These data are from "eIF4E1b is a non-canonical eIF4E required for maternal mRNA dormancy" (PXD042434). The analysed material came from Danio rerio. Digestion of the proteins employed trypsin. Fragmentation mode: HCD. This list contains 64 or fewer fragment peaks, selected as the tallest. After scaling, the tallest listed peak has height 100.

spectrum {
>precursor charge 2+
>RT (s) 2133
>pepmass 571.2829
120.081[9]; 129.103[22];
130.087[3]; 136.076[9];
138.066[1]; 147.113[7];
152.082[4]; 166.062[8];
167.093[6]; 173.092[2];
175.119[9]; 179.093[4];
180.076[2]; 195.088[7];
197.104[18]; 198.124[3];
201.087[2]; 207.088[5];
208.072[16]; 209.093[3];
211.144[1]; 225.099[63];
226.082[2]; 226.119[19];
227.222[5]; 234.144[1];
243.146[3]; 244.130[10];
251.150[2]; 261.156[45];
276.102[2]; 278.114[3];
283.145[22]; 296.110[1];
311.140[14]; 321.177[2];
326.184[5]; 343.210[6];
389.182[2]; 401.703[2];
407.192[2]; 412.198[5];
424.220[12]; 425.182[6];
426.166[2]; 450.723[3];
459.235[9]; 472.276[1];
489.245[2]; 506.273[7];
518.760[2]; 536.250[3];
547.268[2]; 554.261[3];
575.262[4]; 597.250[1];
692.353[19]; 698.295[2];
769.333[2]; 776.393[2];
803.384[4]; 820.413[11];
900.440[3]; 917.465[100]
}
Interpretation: SHPQWYPAR
Estimated confidence: secure
Modified residues: none; Theoretical neutral mass: 1140.5465 Da; Error: +4.2 ppm; Intensity explained: 54%; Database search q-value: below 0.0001; From protein: Very-long-chain enoyl-CoA reductase (tecrb, A0A8M9QLQ8); Location: 79-87; Neutral mass: 1140.551 Da
Peak annotations: 136.076 is immonium Y, 175.119 is y1+, 197.104 is a2+, 198.124 is int. PQ-CO, 207.088 is b2-H2O+, 225.099 is b2+, 226.119 is int. PQ, 326.184 is y3-NH3+, 343.210 is y3+, 412.198 is int. PQW, 450.723 is y7-NH3++, 459.235 is y7++, 489.245 is y4-NH3+, 506.273 is y4+, 575.262 is int. PQWY, 692.353 is y5+, 803.384 is y6-NH3+, 820.413 is y6+, 900.440 is y7-NH3+, 917.465 is y7+